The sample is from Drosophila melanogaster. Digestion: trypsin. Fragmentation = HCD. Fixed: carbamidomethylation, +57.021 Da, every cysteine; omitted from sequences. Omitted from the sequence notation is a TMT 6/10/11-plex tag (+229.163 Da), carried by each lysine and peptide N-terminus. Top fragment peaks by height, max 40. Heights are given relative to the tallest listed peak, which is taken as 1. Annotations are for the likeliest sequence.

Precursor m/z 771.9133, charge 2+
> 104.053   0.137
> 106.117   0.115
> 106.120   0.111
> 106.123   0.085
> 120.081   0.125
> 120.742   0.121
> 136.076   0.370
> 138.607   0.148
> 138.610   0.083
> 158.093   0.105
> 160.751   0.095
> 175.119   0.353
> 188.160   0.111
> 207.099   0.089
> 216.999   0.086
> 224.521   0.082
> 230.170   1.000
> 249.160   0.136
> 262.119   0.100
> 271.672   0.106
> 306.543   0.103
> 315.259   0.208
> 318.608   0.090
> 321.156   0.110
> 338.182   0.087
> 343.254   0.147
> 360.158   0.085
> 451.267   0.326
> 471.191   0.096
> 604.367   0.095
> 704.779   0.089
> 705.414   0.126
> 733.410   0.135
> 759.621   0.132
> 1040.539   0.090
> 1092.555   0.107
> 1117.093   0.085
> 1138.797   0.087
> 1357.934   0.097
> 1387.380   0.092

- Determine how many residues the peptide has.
  Length: 10 residues.

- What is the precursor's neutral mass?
  Using (m/z − 1.00728) × 2, the mass is 1541.812 Da.

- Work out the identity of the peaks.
  y1 (175.119); y2 (338.182); y3 (451.267); b1 (343.254); b3 (604.367); b4 (733.410); b7 (1092.555); y1-NH3 (158.093); y2-NH3 (321.156); a1 (315.259); a4 (705.414); internal MLD (360.158); immonium M (104.053); immonium F (120.081); immonium Y (136.076); intact tag (230.170)

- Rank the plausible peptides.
  IFNEMLDLYR, near certain, 99%

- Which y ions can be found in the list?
  y1, y2 and y3.

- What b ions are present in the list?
  b1, b3, b4 and b7.

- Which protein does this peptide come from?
  Puromycin-sensitive aminopeptidase (Psa-RC, E8NH92), residues 922 to 931; the same sequence is also encoded elsewhere (other genes: 3).

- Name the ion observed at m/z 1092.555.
  The peak at m/z 1092.555 is b7: the first 7 residues (IFNEMLD), charge 1+.